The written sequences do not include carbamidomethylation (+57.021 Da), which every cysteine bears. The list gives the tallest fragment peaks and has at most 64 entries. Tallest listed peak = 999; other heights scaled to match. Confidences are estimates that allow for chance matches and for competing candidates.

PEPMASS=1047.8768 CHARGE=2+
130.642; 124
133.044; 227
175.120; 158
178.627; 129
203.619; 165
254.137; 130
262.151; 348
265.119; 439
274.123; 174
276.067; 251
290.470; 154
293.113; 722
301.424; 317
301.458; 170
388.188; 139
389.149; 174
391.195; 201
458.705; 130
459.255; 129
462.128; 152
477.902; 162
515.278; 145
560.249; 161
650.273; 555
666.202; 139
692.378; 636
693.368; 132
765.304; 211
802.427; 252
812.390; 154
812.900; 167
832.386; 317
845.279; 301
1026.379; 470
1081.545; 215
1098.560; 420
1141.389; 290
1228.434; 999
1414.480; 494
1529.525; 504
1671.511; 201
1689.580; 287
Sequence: EYLCDGESDCTDGSDESR (99%)
Modifications: only the fixed ones
Share of listed intensity explained: 61%
Cleavages seen: 12 of 17
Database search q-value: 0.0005
From protein: Basement membrane-specific heparan sulfate proteoglycan core protein isoform X1 (hspg2, A0A8M9PWV8)
Taxon: Danio rerio
Peak labels: {"175.120": "y1", "262.151": "y2", "391.195": "y3", "650.273": "y6", "765.304": "y7", "1026.379": "y9", "1141.389": "y10", "1228.434": "y11", "1414.480": "y13", "1529.525": "y14", "1689.580": "y15", "845.279": "y15^2", "293.113": "b2", "388.188": "b3-H2O", "265.119": "a2", "274.123": "int(LC)", "276.067": "int(CD)", "389.149": "int(LCD)", "462.128": "int(CDGE)", "133.044": "Imm-C(cam)"}

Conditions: In terms of species, the sample is from Danio rerio. The sample: material: gastrointestinal tract. Proteolysis was carried out with trypsin. For these measurements the instrument was Q Exactive HF and fragmentation was done by HCD.